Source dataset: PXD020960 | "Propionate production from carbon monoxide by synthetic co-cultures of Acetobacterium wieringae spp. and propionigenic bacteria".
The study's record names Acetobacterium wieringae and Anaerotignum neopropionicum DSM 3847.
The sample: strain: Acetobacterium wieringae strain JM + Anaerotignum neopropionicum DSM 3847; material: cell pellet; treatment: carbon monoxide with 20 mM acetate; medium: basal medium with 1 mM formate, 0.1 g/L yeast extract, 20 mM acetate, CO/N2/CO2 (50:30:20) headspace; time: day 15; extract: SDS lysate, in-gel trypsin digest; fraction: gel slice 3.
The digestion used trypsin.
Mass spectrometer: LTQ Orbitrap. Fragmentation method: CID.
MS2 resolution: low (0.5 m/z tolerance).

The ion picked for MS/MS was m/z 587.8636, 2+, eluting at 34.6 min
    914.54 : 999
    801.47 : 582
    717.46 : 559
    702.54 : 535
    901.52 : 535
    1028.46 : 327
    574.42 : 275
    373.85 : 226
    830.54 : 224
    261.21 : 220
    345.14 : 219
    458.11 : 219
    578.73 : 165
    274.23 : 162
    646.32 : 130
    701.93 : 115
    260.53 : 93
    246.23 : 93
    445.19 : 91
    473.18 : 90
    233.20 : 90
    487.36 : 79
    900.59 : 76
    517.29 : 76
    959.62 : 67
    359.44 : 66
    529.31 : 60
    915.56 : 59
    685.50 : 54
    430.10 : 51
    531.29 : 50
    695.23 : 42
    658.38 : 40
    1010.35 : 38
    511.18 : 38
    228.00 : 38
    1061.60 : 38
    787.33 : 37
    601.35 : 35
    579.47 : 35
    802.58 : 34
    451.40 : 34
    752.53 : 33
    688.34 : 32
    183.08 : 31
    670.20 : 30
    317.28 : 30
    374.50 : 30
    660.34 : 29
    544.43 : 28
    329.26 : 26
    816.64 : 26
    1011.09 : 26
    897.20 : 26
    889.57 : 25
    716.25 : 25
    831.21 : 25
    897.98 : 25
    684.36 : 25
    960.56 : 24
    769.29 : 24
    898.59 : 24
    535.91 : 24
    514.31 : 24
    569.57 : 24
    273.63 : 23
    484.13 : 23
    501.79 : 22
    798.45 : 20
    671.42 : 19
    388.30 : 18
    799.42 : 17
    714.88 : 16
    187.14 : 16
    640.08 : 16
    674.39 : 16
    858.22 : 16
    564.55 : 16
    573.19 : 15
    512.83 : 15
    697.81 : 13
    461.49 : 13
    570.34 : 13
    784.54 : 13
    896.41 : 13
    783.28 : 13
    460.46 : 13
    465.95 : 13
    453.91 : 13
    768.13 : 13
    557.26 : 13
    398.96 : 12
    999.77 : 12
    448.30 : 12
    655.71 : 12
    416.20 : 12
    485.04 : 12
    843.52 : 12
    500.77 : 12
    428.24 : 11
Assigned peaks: 359.44 = y3 +VIK, 487.36 = y4 +Q, 574.42 = y5 +S, 702.54 = y6 +Q, 801.47 = y7 +V, 914.54 = y8 +L, 458.11 = y8^2, 1061.60 = y9 +F, 261.21 = b2 +IF, 473.18 = b4 +LV, 601.35 = b5 +Q, 688.34 = b6 +S, 816.64 = b7 +Q, 1028.46 = b9 +VI, 684.36 = y6-H2O, 798.45 = b7-H2O, 898.59 = b8-NH3, 233.20 = a2, 445.19 = a4, 578.73 = p-H2O^2, 802.58 = y7 13C
Best hit: IFLVQSQVIK
Confidence in the match: 0.99
PTMs: none
Precursor error: +0.4 ppm
Explained intensity: 49%
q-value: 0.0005
From protein: Cytidylate kinase (cmk_3, A0A136WBG4)
Observed mass: 1173.713 Da
Order not shown by the fragments: V8-I9